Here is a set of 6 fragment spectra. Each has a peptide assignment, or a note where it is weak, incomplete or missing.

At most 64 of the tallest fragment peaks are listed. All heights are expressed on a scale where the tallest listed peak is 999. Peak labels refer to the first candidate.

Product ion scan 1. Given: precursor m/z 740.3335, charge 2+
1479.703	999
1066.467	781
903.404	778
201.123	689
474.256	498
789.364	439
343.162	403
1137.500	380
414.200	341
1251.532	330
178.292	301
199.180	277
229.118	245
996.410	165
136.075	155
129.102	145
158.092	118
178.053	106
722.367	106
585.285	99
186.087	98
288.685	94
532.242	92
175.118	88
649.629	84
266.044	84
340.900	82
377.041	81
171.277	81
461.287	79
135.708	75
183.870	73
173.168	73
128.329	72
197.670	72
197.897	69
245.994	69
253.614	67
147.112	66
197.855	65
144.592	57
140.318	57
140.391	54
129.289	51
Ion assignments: y1 +K = 147.11, y4 +PTE = 474.26, y7 +GET(+27.99) = 789.36, y8 +N = 903.40, y9 +Y = 1066.47, y10 +A = 1137.50, y11 +N = 1251.53, b2 +DI = 229.12, b3 +N = 343.16, b4 +A = 414.20, y1-H2O = 129.10, y5-H2O = 585.29, a2 = 201.12, NA-CO internal = 158.09, NA internal = 186.09, imm(Y) = 136.08
ID: DINAYNGET(+27.99)PTEK (prob. 0.90)
Formula: C62H94N16O26; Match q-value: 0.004

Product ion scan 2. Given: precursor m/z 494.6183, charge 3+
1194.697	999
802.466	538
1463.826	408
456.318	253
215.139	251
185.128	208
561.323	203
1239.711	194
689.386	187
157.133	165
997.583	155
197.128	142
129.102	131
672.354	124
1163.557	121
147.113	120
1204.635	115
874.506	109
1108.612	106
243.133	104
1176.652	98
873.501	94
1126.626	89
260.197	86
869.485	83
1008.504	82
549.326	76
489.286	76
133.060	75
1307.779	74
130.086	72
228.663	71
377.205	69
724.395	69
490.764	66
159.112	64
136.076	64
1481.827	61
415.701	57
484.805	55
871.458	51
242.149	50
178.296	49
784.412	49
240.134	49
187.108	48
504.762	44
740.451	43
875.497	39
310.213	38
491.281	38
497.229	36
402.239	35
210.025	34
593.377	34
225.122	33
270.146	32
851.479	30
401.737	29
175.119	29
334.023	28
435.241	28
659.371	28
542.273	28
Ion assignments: y1 +K = 147.11, y2 +L = 260.20, y4 +PV = 456.32, y4++ = 228.66, y5 +H = 593.38, y6 +F = 740.45, y7 +E = 869.49, y8 +K = 997.58, y9 +E = 1126.63, y10 +L = 1239.71, b2 +EL = 243.13, y1-H2O = 129.10, y1-NH3 = 130.09, y7-H2O = 851.48, y9-H2O = 1108.61, b2-H2O = 225.12, b6-H2O = 724.40, b7-H2O = 871.46, b8-H2O++ = 504.76, b10-H2O = 1204.64, b11-H2O++ = 659.37, a2 = 215.14, p = 1481.83, PVL internal = 310.21, KEFH internal = 542.27
ID: ELLEKEFHPVLK (prob. 0.75); another sequence or form (prob. 0.25)

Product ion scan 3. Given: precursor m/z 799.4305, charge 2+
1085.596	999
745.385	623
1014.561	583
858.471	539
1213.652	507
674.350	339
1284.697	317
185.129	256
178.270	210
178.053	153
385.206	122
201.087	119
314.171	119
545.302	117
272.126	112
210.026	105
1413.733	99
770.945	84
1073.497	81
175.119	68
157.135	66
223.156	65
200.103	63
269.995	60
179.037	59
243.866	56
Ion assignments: y1 +R = 175.12, y4 +EQL = 545.30, y5 +E = 674.35, y6 +A = 745.39, y7 +L = 858.47, y8 +K(+27.99) = 1014.56, y9 +A = 1085.60, y10 +Q = 1213.65, y11 +A = 1284.70, y12 +E = 1413.73, b2 +IA = 185.13, b3 +E = 314.17, b4 +A = 385.21, a2 = 157.14, AQ internal = 200.10, AE internal = 201.09, AEA internal = 272.13
ID: IAEAQAK(+27.99)LAEEQLR (prob. 0.90)
Formula: C68H116N20O24; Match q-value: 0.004

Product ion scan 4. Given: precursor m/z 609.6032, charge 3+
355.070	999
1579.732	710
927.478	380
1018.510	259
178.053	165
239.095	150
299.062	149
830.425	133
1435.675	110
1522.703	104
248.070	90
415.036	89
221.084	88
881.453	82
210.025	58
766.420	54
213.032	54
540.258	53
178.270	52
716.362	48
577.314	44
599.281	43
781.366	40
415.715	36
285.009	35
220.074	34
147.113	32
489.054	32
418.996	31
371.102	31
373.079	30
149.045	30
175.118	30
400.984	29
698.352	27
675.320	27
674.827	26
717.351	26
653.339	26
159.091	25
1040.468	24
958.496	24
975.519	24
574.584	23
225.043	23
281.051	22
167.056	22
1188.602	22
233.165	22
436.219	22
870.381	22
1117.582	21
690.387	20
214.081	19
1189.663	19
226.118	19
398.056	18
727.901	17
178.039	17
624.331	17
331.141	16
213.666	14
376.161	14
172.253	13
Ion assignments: y1 +R = 175.12, y3 +FW(+31.99) = 540.26, y4 +I = 653.34, y5 +L = 766.42, y6 +D = 881.45, y7 +H = 1018.51, y8 +V = 1117.58, y9 +A = 1188.60, y10++ +C(+57.02) = 674.83, y11 +S = 1435.68, y12 +S = 1522.70, y13 +G = 1579.73, y14++ +C(+57.02) = 870.38, b2 +SC(+57.02) = 248.07, y2-NH3 = 376.16, y13-H2O++ = 781.37, a2 = 220.07, C(+57.02)AV internal = 331.14, imm(W) = 159.09
ID: SC(+57.02)GSSC(+57.02)AVHDLIFW(+31.99)R (prob. 0.90)
Formula: C77H115N23O25S2; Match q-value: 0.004

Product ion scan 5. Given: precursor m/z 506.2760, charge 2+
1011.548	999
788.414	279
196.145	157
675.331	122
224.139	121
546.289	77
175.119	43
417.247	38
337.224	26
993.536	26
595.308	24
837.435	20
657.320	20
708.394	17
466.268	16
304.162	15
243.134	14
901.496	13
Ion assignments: none made
ID: not identified

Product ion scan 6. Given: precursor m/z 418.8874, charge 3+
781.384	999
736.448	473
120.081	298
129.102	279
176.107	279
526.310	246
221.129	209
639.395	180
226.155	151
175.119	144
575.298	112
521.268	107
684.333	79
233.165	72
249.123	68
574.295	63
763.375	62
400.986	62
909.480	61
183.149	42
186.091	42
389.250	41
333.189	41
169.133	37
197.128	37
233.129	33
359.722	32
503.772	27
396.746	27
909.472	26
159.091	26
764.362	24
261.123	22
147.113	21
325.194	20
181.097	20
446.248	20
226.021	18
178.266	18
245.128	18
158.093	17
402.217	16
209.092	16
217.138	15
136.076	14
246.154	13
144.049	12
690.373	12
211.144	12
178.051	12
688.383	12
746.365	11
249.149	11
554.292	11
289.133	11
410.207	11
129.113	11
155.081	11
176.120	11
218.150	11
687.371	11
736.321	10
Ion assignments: y1 +R = 175.12, y2 +A = 246.15, y3 +S = 333.19, y5 +TS = 521.27, y6 +Y = 684.33, y7 +P = 781.38, y8 +K = 909.48, y9++ +P = 503.77, y10++ +T = 554.29, b2 +FT = 249.12, y1-NH3 = 158.09, y7-H2O = 763.38, y7-NH3 = 764.36, a2 = 221.13, PK internal = 226.16, PY-CO internal = 233.13, PY internal = 261.12, imm(F) = 120.08, imm(R) = 129.11, imm(Y) = 136.08, y1 isotope = 176.12
ID: FTPKPYTSSAR (prob. 0.99)
Formula: C57H87N15O17; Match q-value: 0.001

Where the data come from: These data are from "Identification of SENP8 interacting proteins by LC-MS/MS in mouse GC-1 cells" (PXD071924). The sample under study is from Mus musculus. Anti-Flag immunoprecipitation from transfected GC-1 cell lysates, SDS-PAGE, in-gel reduction, alkylation and tryptic digestion, C18 StageTip cleanup; nanoLC (Easy-nLC 1200) on Orbitrap Fusion Lumos, data-dependent HCD, label-free quantification. Enzyme: trypsin. Mass spectrometer used: Orbitrap Fusion Lumos. These are deconvoluted peaks, so an ion of higher charge, the precursor included, can appear at its 1+ m/z.